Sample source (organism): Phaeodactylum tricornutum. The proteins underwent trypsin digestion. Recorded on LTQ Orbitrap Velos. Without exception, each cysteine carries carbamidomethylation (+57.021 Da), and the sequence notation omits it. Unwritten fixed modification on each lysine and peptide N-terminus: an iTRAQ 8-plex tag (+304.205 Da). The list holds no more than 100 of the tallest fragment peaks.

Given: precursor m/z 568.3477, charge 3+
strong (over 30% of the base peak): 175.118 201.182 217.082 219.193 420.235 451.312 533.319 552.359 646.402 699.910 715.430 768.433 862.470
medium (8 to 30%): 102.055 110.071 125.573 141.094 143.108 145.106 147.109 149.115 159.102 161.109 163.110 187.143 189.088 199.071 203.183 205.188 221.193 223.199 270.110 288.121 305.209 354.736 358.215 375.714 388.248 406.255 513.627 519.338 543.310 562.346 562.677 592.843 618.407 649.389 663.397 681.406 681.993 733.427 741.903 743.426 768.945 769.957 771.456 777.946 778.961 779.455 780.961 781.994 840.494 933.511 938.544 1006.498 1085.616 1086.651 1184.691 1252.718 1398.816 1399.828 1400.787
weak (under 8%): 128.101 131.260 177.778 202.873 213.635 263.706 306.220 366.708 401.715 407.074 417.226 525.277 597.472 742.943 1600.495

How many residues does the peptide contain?
Its length is 9 residues.

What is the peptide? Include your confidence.
  TIVFTETKR [0.99]

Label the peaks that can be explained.
imm E 102.055; y1 175.118; tag ion 305.209; y3^2+ 354.736; b1 406.255; b2 519.338; y6^2+ 543.310; precursor-18^3+ 562.346; precursor-17^3+ 562.677; y7^2+ 592.843; b3 618.407; y8^2+ 649.389; y5 938.544; y6 1085.616; y7 1184.691

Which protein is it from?
RNA helicase (PHATRDRAFT_27821, B7G0R3), residues 438 to 446.